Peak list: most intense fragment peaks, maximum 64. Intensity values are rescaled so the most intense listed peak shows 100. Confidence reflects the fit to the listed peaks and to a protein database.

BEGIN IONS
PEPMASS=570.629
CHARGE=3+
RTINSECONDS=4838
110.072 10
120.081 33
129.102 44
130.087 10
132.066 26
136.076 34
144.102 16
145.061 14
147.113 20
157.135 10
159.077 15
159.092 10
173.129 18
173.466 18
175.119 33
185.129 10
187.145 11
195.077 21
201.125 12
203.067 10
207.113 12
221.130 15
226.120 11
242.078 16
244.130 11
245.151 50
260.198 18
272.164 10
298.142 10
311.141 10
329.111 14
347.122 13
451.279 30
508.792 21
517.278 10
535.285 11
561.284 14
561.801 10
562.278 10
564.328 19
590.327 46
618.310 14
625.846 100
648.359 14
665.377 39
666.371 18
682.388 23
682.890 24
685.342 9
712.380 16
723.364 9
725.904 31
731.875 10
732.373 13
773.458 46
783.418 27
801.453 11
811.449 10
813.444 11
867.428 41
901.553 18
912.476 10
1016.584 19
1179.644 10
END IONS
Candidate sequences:
1. GSDSIAYDKGEK(+58.01)LLR - 0.70
Identified fragments:
mz,ion
625.846,y10++
773.458,y6
590.327,y9++
136.076,imm Y
175.119,y1
725.904,y12++
451.279,y7++
783.418,y13++
682.890,y11++ 13C
682.388,y11++
508.792,y8++
1016.584,y8
901.553,y7
242.078,b3-H2O
329.111,b4-H2O
145.061,b2
347.122,b4
272.164,SIA internal
1179.644,y9

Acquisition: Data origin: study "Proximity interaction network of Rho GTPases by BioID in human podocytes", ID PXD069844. The sample was sourced from Homo sapiens. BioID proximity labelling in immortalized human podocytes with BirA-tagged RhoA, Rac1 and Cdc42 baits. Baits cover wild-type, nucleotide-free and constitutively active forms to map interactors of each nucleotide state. Recorded for this sample: material: immortalized podocytes, streptavidin pulldown; treatment: BioID bait Rac1; genotype: wild type. Cleaved with trypsin. The instrument in this experiment was Orbitrap Fusion.